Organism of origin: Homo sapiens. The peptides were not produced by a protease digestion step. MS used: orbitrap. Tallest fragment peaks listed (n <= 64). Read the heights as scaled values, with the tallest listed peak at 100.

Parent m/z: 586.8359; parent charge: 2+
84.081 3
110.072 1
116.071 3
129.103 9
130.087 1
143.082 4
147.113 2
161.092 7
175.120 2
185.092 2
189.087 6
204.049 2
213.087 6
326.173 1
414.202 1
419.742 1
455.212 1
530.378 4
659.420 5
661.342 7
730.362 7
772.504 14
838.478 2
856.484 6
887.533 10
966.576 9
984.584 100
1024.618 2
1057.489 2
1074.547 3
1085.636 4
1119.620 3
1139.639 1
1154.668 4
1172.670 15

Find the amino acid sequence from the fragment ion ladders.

Taking the precursor at m/z 586.8359 with its charge of 2+, we get a neutral mass of 1171.657 Da.

y series, C-terminal end first, starting from the mass of water plus a proton (19.018):
y1 147.113: +128.095 = K
y(n) 530.378: +383.265 = a gap, not read here
y(n) 659.420: +129.042 = E
y(n) 772.504: +113.084 = L/I
y(n) 887.533: +115.029 = D
y(n) 984.584: +97.051 = P
y(n) 1085.636: +101.052 = T
MH+ minus the last y ion: 87.03 = S

Sequence with mass gaps: STPDLE(383.265 Da)K. Leu and Ile weigh the same, so both are written L.

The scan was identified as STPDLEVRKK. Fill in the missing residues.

VRK accounts for the 383.265 gap (calc. 383.264).
Total: 1171.656 Da calculated, 1171.657 Da from the precursor.

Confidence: 99%
Peak annotations: 147.113 y1; 530.378 y4; 659.420 y5; 772.504 y6; 887.533 y7; 984.584 y8; 1085.636 y9; 189.087 b2; 129.103 y1-H2O; 130.087 y1-NH3; 966.576 y8-H2O; 161.092 a2; 1172.670 prec; 185.092 PD-CO internal; 213.087 PD internal; 326.173 PDL internal; 455.212 PDLE internal; 84.081 K-NH3 immonium